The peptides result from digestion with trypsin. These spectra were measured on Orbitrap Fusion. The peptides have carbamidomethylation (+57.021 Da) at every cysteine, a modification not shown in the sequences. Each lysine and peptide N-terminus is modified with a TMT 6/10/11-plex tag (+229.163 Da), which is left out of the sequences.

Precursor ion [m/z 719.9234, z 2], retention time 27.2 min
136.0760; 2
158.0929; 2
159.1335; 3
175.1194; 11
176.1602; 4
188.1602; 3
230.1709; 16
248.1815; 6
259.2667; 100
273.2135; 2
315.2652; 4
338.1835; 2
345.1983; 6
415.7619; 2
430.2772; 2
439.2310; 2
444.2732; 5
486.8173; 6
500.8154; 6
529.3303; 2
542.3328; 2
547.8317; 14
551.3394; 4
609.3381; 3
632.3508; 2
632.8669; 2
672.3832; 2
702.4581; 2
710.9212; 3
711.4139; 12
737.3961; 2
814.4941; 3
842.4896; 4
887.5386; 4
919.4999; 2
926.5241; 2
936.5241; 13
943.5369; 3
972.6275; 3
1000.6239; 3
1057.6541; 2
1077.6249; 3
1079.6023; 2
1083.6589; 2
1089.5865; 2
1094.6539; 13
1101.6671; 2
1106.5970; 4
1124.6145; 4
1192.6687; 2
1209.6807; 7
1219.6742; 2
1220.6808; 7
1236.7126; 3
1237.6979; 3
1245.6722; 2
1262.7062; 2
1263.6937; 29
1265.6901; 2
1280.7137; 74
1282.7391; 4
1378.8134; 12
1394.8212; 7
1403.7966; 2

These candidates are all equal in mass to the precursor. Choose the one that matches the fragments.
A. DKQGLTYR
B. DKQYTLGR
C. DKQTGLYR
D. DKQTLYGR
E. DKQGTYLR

Best fit: A
b and y ions matched in the spectrum: 16 for A, 8 for B, 11 for C, 8 for D and 10 for E.

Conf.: 0.99
Fragment ions: 230.1709 = cleaved tag, 547.8317 = y_7(2+), 1094.6539 = y_7, 711.4139 = p-NH3(2+), 175.1194 = y_1, 345.1983 = b_1, 500.8154 = b_5(2+), 444.2732 = b_4(2+), 551.3394 = b_6(2+), 887.5386 = b_4, 710.9212 = p-H2O(2+), 1000.6239 = b_5, 609.3381 = y_5, 972.6275 = a_5, 1077.6249 = y_7-NH3, 542.3328 = b_6-H2O(2+), 338.1835 = y_2, 136.0760 = imm Y, 632.8669 = b_7(2+), 1101.6671 = b_6, 1083.6589 = b_6-H2O, 439.2310 = y_3, 158.0929 = y_1-NH3, 737.3961 = y_6, 702.4581 = b_2